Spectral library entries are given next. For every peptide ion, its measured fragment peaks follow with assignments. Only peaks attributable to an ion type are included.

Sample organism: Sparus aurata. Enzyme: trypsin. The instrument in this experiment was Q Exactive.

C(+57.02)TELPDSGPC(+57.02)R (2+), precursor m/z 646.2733
- 133.043=16 <a1>
- 175.119=19 <y1>
- 234.090=18 <a2>
- 244.074=23 <b2-H2O>
- 262.085=22 <b2>
- 373.117=40 <b3-H2O>
- 391.127=46 <b3>
- 504.212=8 <b4>
- 576.254=55 <y5>
- 691.279=9 <y6>
- 788.333=100 <y7>
- 901.418=19 <y8>
- 1030.457=13 <y9>
Est. probability: 0.99

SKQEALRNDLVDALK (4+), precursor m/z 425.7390
- 129.102=100 <y1-H2O>
- 130.086=31 <y1-NH3>
- 147.112=55 <y1>
- 157.133=10 <int. AL-CO>
- 159.076=12 <int. DA-CO>
- 185.127=5 <int. AL>
- 187.070=16 <int. DA>
- 198.123=6 <b2-H2O>
- 215.102=10 <int. VD>
- 216.133=31 <b2>
- 258.107=5 <int. QE>
- 260.196=28 <y2>
- 286.138=18 <int. VDA>
- 331.232=22 <y3>
- 344.191=8 <b3>
- 386.176=10 <int. RND>
- 446.259=78 <y4>
- 473.233=6 <b4>
- 499.258=17 <int. LRND>
- 513.252=15 <b9-NH3(2+)>
- 521.765=95 <b9(2+)>
- 545.326=27 <y5>
- 578.306=12 <b10(2+)>
- 1042.522=6 <b9>
Est. probability: 0.99